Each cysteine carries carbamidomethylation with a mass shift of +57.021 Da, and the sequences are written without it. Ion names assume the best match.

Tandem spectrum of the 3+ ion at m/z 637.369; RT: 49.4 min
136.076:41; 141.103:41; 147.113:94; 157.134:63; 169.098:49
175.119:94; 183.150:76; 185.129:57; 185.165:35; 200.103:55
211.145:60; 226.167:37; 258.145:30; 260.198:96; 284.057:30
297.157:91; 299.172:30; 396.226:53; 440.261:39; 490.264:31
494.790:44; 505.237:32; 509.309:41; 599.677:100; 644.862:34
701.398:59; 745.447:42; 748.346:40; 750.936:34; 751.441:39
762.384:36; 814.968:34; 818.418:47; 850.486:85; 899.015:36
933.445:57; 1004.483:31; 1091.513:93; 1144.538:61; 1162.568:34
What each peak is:
147.113	y_1
260.198	y_2
745.447	y_7
494.790	y_9++
644.862	y_12++
701.398	y_13++
750.936	y_14++
814.968	y_15++
850.486	y_16++
899.015	y_17++
599.677	y_17+++
211.145	b_2
509.309	b_5
183.150	a_2
297.157	int PAQ
299.172	int AQV
396.226	int PAQV
751.441	y_14++ 13C
Top candidate: LPAQVIGKDDKTDVAVLK (confidence 99%)
Formula: C85H148N22O27
Matched intensity: 50%
Observed mass: 1909.085 Da
Order taken from the database: G7-D9, D10-K11, T12-V16

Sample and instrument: The sample under study is from Paracoccus denitrificans PD1222. Experimental condition: strain: PD1222; material: cells; time: mid-exponential phase; extract: SDS lysate, tryptic peptides (SP3). Proteolytic enzyme: trypsin. Data were collected on Q Exactive.